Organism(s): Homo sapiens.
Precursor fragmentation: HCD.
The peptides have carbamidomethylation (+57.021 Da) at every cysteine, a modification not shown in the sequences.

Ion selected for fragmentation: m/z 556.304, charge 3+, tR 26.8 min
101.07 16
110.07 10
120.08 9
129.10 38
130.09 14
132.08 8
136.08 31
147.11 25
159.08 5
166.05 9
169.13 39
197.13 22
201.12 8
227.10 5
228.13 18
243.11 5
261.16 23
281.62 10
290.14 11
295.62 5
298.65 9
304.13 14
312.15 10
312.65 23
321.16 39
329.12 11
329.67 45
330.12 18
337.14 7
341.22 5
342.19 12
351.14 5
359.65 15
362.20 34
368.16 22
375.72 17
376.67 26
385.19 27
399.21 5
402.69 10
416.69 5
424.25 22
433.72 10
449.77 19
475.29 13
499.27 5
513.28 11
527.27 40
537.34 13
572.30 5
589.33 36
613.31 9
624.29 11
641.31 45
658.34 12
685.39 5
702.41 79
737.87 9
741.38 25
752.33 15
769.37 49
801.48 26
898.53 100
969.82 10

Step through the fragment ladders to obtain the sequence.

The precursor's neutral mass is 1665.890 Da, given m/z 556.304 and charge 3+.

y-ion ladder, read starting at the C-terminus, from H2O plus a proton (19.018):
y1 147.11: +128.09 = K
y2 261.16: +114.05 = N
y3 362.20: +101.04 = T
y4 475.29: +113.09 = L/I
y5 589.33: +114.04 = N
y6 702.41: +113.08 = L/I
y7 801.48: +99.07 = V
y8 898.53: +97.05 = P
Remaining mass between the last y ion and MH+: 768.37 = a gap, left open

b-ion series, N-terminus onward, starting at 1.007 (a proton):
b? 342.19: +341.18 = a gap, left open
b? 399.21: +57.02 = G
b? 527.27: +128.06 = Q
b? 641.31: +114.04 = N
b? 769.37: +128.06 = Q

Putting the steps together: [341.18 Da]GQNQPVLNLTNK. This is not a full sequence. L stands for leucine or isoleucine, which have the same mass.

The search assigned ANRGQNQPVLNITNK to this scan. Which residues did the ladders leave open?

The gap of 341.18 is ANR, calculated 341.181.
Whole peptide: calculated 1665.891 Da, measured 1665.890.

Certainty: almost certain, 99%
Ions assigned:
ion	m/z
y_1	147.11
y_2	261.16
y_3	362.20
y_4	475.29
y_5	589.33
y_6	702.41
y_7	801.48
y_8	898.53
y_8^2	449.77
b_3	342.19
b_4	399.21
b_5	527.27
b_6	641.31
b_6^2	321.16
b_7	769.37
b_7^2	385.19
b_8^2	433.72
y_1-H2O	129.10
y_1-NH3	130.09
y_5-NH3	572.30
y_6-NH3	685.39
b_6-NH3	624.29
b_6-H2O^2	312.15
b_6-NH3^2	312.65
b_7-NH3	752.33
b_7-NH3^2	376.67
a_5	499.27
a_6	613.31
a_7	741.38
int. PV-CO	169.13
int. PV	197.13
int. LN	228.13
int. QN	243.11
int. LNI	341.22
int. PVLN	424.25
int. PVLNI	537.34
Imm-Q	101.07